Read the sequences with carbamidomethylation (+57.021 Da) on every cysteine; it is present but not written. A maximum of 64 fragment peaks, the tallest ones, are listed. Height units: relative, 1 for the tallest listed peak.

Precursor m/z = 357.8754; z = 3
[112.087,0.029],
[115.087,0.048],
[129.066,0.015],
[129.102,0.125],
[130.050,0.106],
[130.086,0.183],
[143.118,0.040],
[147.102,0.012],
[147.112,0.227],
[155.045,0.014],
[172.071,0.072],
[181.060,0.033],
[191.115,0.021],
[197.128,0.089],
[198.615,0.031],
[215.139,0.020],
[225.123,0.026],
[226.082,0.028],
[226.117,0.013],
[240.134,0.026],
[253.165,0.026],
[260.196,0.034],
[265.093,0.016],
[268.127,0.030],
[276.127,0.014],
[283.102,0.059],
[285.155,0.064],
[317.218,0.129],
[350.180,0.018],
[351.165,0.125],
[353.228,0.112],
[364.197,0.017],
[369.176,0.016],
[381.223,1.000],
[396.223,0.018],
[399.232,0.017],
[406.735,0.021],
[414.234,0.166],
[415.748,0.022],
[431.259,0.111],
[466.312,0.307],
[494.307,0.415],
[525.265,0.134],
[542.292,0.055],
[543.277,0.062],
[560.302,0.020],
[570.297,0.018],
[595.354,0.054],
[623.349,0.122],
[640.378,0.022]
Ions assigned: 147.112 (y1), 260.196 (y2), 317.218 (y3), 431.259 (y4), 560.302 (y5), 130.050 (b1), 399.232 (b3), 129.102 (y1-H2O), 130.086 (y1-NH3), 414.234 (y4-NH3), 542.292 (y5-H2O), 543.277 (y5-NH3), 406.735 (y7-NH3++), 225.123 (b2-H2O), 381.223 (b3-H2O), 191.115 (b3-H2O++), 494.307 (b4-H2O), 623.349 (b5-H2O), 215.139 (a2), 172.071 (int NG), 285.155 (int NGI), 112.087 (imm. R-NH3)
Ranked matches:
* [Acetyl]-SLRLENGIK [99%]
Mods: acetylation on the N-terminus
Precursor mass error: -3.8 ppm
Bond coverage: 7 of 8
Observed mass: 1070.604 Da
Residues the ladder does not order: L2-R3

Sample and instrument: The sample is from Homo sapiens. Acquired with HCD fragmentation.